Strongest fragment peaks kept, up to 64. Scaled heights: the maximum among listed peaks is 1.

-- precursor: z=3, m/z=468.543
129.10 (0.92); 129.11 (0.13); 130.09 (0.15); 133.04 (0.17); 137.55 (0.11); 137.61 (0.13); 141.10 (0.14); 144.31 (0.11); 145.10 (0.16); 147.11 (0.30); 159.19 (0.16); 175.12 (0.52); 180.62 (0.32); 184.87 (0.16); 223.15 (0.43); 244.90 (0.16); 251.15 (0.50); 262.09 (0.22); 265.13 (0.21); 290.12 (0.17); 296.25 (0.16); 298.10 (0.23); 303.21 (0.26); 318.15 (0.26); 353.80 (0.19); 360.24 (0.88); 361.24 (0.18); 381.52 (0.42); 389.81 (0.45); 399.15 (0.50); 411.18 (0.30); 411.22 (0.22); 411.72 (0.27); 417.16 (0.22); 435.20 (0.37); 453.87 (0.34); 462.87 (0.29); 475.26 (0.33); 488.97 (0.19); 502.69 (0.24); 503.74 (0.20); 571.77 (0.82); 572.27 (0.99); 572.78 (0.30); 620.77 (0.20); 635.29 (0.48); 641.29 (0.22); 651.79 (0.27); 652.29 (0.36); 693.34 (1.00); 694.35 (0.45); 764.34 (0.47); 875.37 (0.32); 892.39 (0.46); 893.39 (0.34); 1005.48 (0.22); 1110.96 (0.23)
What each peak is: y1 = 175.12 | y2 = 290.12 | y10^2 = 620.77 | y7-H3PO4^2 = 417.16 | y9-H3PO4 = 1005.48 | y10-H3PO4^2 = 571.77 | parent-H2O^3 = 462.87
Candidates: {"YHGDIT(ph)LHPN(deam)R": 0.90, "YHGDIT(ph)LHPNR selected as M+1": 0.10}
Deamidation and a 13C precursor both add about 1 Da.
Theoretical neutral mass: 1402.6031 Da
Share of listed intensity explained: 13%
Backbone bonds with an ion: 3 of 10
Measured neutral mass: 1402.607 Da

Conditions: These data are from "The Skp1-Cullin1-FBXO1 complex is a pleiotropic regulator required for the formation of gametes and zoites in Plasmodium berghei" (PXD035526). Taxonomy: Plasmodium berghei anka. The study examines the role of the SKP1/Cullin1/FBXO1 E3 ubiquitin ligase complex across Plasmodium berghei development. These runs are anti-HA co-immunoprecipitations of HA-tagged complex components (for example RBX1, SKP1, FBXO1, FBXL2, CDPK1) from purified gametocytes or ookinetes, compared with untagged wild-type controls, to identify interacting proteins. Experimental condition: strain: ANKA; extract: anti-HA co-immunoprecipitation. Expect fragment mass errors of up to 0.5 m/z.